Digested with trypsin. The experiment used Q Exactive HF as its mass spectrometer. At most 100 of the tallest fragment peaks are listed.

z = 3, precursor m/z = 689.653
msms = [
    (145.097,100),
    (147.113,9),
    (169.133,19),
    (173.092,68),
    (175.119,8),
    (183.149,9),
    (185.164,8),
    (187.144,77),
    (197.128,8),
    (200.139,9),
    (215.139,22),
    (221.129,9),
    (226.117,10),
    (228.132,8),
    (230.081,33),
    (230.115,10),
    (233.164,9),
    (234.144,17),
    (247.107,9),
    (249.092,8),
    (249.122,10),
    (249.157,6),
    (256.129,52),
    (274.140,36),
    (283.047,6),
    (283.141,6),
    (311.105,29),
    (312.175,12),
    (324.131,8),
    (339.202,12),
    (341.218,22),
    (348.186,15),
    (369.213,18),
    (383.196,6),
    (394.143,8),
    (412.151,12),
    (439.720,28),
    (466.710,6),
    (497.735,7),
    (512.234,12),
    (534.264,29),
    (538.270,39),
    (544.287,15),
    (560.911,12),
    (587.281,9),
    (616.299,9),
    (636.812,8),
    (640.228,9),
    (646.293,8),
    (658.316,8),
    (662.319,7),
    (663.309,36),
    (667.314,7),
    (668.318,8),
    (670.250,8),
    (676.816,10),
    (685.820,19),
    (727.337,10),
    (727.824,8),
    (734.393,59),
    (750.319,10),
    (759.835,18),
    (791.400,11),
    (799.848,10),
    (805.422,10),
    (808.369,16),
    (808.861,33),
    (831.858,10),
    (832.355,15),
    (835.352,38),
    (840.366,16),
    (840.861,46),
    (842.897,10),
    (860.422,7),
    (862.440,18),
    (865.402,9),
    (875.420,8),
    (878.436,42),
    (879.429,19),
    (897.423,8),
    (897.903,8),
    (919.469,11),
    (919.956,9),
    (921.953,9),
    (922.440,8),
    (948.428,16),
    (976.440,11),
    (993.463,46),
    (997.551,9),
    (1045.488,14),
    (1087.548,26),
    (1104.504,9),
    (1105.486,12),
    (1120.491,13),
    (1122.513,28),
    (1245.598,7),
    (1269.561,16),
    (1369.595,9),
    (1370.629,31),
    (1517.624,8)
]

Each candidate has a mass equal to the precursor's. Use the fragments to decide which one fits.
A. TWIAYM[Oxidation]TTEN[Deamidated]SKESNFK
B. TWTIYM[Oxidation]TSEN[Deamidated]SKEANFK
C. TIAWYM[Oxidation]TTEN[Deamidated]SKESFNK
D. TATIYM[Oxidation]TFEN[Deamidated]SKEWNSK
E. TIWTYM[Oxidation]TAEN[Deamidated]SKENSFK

D - TATIYM[Oxidation]TFEN[Deamidated]SKEWNSK.

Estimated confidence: 99%
Peak annotations:
145.097 → a2+
147.113 → y1+
173.092 → b2+
187.144 → int(TI-CO)
197.128 → int(TI-H2O)
215.139 → int(TI)
221.129 → int(TF-CO)
234.144 → y2+
249.092 → int(M[Oxidation]T)
249.122 → int(TF)
256.129 → b3-H2O+
274.140 → b3+
311.105 → int(YM[Oxidation])
348.186 → y3+
369.213 → b4-H2O+
394.143 → int(YM[Oxidation]T-H2O)
412.151 → int(YM[Oxidation]T)
439.720 → y7++
534.264 → y4+
646.293 → y5-NH3+
663.309 → y5+
668.318 → precursor-CH4SO+++
676.816 → y11-H2O++
685.820 → y11++
750.319 → y12-H2O++
791.400 → y6+
808.861 → y13-CH4SO++
831.858 → y13-H2O++
832.355 → y13-NH3++
840.861 → y13++
860.422 → y7-H2O+
865.402 → y14-CH4SO++
878.436 → y7+
897.423 → y14++
976.440 → y8-NH3+
993.463 → y8+
1104.504 → y9-H2O+
1105.486 → y9-NH3+
1122.513 → y9+
1269.561 → y10+
1370.629 → y11+